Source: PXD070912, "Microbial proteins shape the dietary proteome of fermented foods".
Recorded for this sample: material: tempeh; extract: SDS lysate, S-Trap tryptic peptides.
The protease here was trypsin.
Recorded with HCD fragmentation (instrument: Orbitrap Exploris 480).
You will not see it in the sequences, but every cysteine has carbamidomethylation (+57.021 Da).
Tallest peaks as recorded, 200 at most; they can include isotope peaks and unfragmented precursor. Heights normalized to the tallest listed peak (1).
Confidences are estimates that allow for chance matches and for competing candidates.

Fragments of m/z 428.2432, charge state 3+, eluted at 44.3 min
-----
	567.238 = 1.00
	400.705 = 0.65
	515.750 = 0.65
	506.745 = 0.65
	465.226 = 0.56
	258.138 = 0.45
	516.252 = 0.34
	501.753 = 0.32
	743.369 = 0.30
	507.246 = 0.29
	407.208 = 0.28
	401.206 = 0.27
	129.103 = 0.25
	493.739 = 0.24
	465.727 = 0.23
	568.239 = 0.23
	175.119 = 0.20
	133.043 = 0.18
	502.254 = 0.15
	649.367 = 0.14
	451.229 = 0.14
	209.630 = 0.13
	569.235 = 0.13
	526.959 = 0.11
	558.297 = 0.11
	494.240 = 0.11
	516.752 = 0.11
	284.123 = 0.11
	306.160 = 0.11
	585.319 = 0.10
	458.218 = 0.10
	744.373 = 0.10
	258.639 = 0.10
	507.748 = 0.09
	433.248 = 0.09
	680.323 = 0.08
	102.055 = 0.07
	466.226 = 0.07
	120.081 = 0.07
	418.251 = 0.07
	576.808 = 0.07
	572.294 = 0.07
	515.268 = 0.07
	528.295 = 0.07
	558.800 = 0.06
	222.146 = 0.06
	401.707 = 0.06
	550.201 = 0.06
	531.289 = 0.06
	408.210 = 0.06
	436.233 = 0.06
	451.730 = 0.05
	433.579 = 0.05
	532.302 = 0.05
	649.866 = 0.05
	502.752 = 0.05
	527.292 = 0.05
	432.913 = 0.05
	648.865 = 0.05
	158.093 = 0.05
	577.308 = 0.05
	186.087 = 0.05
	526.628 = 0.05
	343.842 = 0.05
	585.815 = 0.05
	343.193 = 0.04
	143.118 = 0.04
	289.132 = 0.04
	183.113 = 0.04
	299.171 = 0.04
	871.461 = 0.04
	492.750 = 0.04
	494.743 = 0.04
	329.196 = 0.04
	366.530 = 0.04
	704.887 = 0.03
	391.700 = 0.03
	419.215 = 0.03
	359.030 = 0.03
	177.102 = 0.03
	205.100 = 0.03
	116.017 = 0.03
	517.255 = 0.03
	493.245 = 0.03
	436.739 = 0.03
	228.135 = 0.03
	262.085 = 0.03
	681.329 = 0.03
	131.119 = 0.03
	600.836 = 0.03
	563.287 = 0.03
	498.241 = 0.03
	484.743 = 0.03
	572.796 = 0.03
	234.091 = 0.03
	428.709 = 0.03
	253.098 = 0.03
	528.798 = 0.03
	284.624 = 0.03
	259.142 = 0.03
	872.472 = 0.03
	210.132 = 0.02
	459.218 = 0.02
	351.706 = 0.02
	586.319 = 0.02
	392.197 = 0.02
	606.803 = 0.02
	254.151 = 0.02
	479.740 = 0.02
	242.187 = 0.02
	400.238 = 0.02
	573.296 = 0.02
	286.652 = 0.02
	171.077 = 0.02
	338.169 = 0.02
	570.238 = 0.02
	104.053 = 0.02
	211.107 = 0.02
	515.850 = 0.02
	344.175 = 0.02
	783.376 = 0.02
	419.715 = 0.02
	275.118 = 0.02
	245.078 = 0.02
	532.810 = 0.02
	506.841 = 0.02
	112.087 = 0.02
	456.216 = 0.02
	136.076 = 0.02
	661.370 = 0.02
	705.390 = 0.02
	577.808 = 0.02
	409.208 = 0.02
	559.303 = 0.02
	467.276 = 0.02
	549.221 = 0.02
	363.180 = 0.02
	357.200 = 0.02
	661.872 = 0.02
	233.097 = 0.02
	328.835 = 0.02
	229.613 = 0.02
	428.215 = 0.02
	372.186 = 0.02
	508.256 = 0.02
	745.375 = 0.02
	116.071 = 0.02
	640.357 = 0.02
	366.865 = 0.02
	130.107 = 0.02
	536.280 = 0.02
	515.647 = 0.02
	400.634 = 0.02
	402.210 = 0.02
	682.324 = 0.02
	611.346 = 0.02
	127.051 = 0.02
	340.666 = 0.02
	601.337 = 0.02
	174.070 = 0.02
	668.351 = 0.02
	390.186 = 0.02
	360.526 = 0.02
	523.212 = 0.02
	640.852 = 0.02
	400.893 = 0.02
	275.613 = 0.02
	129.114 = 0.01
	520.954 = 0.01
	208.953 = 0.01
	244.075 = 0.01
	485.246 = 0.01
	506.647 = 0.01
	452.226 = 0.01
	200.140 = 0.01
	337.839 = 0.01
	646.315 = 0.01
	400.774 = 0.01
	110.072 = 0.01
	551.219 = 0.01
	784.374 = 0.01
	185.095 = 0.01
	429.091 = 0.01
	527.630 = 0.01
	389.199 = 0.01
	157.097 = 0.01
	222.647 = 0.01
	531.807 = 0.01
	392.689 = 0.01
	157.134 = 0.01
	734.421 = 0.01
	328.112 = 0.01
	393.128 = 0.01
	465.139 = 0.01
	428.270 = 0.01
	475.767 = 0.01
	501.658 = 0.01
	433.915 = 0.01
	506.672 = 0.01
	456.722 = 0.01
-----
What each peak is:
102.055	E immonium
112.087	R-NH3 immonium
129.114	R immonium
200.140	a2+
211.107	b2-NH3+
228.135	b2+
299.171	b3+
363.180	y6-H2O++
372.186	y6++
436.233	y7++
436.739	y7++ iso1
528.295	y9++
528.798	y9++ iso1
531.289	y4+
576.808	y10-NH3++
577.308	y10-NH3++ iso1
577.808	y10-NH3++ iso2
585.319	y10++
585.815	y10++ iso1
586.319	y10++ iso2
646.315	y5+
734.421	b7-H2O+
743.369	y6+
744.373	y6+ iso1
745.375	y6+ iso2
871.461	y7+
872.472	y7+ iso1
Peptide matches: {"LNALKPDNRIE": "likely"}